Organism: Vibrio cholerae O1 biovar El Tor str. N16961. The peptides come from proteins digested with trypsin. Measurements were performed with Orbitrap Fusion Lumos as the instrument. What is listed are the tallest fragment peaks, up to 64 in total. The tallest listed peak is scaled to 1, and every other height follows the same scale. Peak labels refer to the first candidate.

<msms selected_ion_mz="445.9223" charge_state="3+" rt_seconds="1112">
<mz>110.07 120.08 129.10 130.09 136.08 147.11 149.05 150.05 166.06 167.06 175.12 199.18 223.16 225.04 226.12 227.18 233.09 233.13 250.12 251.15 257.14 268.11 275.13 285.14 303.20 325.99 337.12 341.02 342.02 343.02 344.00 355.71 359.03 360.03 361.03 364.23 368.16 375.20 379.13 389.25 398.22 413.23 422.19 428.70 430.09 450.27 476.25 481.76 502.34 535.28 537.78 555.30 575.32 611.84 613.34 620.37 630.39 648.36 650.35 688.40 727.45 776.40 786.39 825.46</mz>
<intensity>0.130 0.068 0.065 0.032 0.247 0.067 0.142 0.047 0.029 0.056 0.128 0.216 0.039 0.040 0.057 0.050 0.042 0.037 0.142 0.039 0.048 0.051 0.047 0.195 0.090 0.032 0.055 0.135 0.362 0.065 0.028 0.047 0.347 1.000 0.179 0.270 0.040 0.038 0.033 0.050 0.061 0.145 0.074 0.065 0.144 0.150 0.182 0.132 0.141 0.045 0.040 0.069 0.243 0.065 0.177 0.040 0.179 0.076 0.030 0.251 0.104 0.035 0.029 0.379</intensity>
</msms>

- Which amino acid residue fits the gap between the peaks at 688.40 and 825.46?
  The gap equals 137.06 and corresponds to histidine (H), which has a residue mass of 137.06.

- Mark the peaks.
  110.07 immonium H | 120.08 immonium F | 175.12 y1 | 199.18 a2 | 227.18 b2 | 375.20 y3 | 398.22 LFH internal | 413.23 y7^2 | 422.19 FHH internal | 476.25 y4 | 481.76 y8^2 | 535.28 LFHH internal | 555.30 y9^2 | 575.32 y5 | 611.84 y10^2 | 620.37 a5 | 648.36 b5 | 688.40 y6 | 825.46 y7

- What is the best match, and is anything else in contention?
  #1 LLFHHIVTAER (0.99)
Likely also present: YPQLTIR, charge 2, m/z 445.76; its peaks: 389.25 y3 | 502.34 y4 | 630.39 y5 | 727.45 y6